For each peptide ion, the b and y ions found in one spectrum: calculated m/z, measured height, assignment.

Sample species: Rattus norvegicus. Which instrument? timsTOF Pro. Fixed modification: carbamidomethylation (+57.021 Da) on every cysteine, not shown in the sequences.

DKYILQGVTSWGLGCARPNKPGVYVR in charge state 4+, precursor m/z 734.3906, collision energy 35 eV
244.13 [24] "b2"
407.19 [33] "b3"
459.26 [42] "b8²⁺"
520.28 [29] "b4"
593.34 [35] "y5"
593.35 [12] "y10²⁺"
628.86 [62] "y11²⁺"
633.36 [24] "b5"
674.85 [42] "b12²⁺"
690.39 [26] "y6"
731.39 [45] "b13²⁺"
737.39 [100] "y13²⁺"
761.42 [15] "b6"
793.93 [58] "y14²⁺"
818.44 [39] "b7"
822.44 [50] "y15²⁺"
915.48 [33] "y16²⁺"
917.51 [23] "b8"
953.49 [23] "b17²⁺"
959.00 [51] "y17²⁺"
1009.52 [60] "y18²⁺"
1018.56 [27] "b9"
1059.06 [30] "y19²⁺"
1087.57 [11] "y20²⁺"
1105.59 [36] "b10"
1123.08 [29] "b20²⁺"
1291.67 [15] "b11"
1348.69 [10] "b12"

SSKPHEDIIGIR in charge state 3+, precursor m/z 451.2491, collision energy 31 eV
345.22 [98] "y3"
458.31 [66] "y4"
476.76 [62] "y8²⁺"
525.29 [22] "y9²⁺"
571.39 [19] "y5"
589.34 [100] "y10²⁺"
666.32 [34] "b6"
686.42 [82] "y6"
815.46 [68] "y7"
952.52 [54] "y8"
1049.57 [20] "y9"

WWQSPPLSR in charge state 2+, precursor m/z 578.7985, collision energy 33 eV
373.17 [30] "b2"
472.29 [59] "y4"
501.22 [6] "b3"
569.34 [47] "y5"
588.26 [28] "b4"
656.37 [100] "y6"
685.31 [28] "b5"
784.43 [77] "y7"
970.51 [20] "y8"
982.48 [20] "b8"

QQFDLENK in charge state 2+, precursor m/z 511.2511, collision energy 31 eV
257.12 [18] "b2"
261.16 [26] "y2"
390.20 [25] "y3"
404.19 [13] "b3"
503.28 [37] "y4"
519.22 [37] "b4"
618.31 [51] "y5"
632.30 [12] "b5"
761.35 [2] "b6"
765.38 [100] "y6"
875.39 [11] "b7"
893.44 [12] "y7"

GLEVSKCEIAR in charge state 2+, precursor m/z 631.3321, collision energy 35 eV
359.24 [28] "y3"
648.31 [12] "y5"
776.41 [73] "y6"
863.44 [70] "y7"
962.51 [70] "y8"
1091.55 [100] "y9"

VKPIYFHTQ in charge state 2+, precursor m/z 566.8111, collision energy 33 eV
228.17 [10] "b2"
248.12 [22] "y2"
385.18 [18] "y3"
532.25 [21] "y4"
695.31 [51] "y5"
808.40 [17] "y6"
905.45 [100] "y7"
986.55 [14] "b8"

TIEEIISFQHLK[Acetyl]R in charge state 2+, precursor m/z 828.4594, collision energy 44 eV
215.14 [64] "b2"
344.18 [91] "b3"
345.22 [48] "y2"
458.31 [67] "y3"
473.22 [70] "b4"
586.31 [100] "b5"
595.37 [72] "y4"
699.39 [38] "b6"
723.43 [79] "y5"
870.49 [70] "y6"
957.53 [81] "y7"
1070.61 [63] "y8"
1183.69 [51] "y9"
1198.61 [48] "b10"
1312.74 [42] "y10"
1441.78 [8] "y11"

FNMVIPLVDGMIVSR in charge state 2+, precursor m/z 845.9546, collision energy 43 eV
262.12 [92] "b2"
361.22 [93] "y3"
393.16 [96] "b3"
474.30 [14] "y4"
492.23 [86] "b4"
605.31 [68] "b5"
605.34 [67] "y5"
662.37 [60] "y6"
876.46 [31] "y8"
1086.57 [100] "b10"
1086.60 [79] "y10"
1199.68 [72] "y11"

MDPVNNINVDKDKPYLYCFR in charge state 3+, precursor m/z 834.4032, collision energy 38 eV
573.79 [50] "y8²⁺"
742.36 [54] "b13²⁺"
752.87 [45] "y11²⁺"
784.37 [32] "b7"
859.42 [100] "y13²⁺"
921.43 [24] "y6"
1018.48 [66] "y7"
1030.01 [48] "y16²⁺"
1079.54 [53] "y17²⁺"
1128.07 [30] "y18²⁺"

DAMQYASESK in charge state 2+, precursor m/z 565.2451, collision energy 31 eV
318.11 [45] "b3"
446.17 [37] "b4"
450.22 [25] "y4"
521.26 [55] "y5"
609.23 [16] "b5"
684.32 [100] "y6"
812.38 [42] "y7"
943.42 [63] "y8"

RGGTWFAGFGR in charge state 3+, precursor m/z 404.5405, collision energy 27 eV
372.20 [43] "b4"
379.21 [100] "y3"
436.23 [70] "y4"
507.27 [9] "y5"
558.28 [40] "b5"
654.34 [54] "y6"
705.35 [37] "b6"
833.41 [39] "b8"

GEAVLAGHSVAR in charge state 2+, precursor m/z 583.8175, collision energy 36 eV
357.18 [45] "b4"
470.26 [20] "b5"
541.30 [40] "b6"
569.32 [28] "y5"
626.34 [100] "y6"
810.46 [71] "y8"
980.56 [17] "y10"

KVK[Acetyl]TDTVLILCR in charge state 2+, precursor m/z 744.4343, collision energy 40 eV
335.15 [76] "y2"
398.28 [45] "b3"
448.23 [77] "y3"
499.32 [67] "b4"
561.32 [69] "y4"
614.35 [100] "b5"
674.40 [69] "y5"
715.40 [66] "b6"
773.47 [40] "y6"
814.47 [46] "b7"
874.52 [49] "y7"
927.55 [24] "b8"
989.54 [26] "y8"
1040.64 [41] "b9"
1090.59 [68] "y9"
1153.72 [14] "b10"
1260.70 [25] "y10"
1313.75 [33] "b11"
1359.77 [18] "y11"

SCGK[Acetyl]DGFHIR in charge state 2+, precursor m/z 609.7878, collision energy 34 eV
248.07 [47] "b2"
288.20 [32] "y2"
425.26 [41] "y3"
475.20 [21] "b4"
572.33 [16] "y4"
590.22 [100] "b5"
629.35 [75] "y5"
647.25 [13] "b6"
744.38 [81] "y6"
794.31 [22] "b7"
914.48 [31] "y7"
931.37 [24] "b8"
971.51 [91] "y8"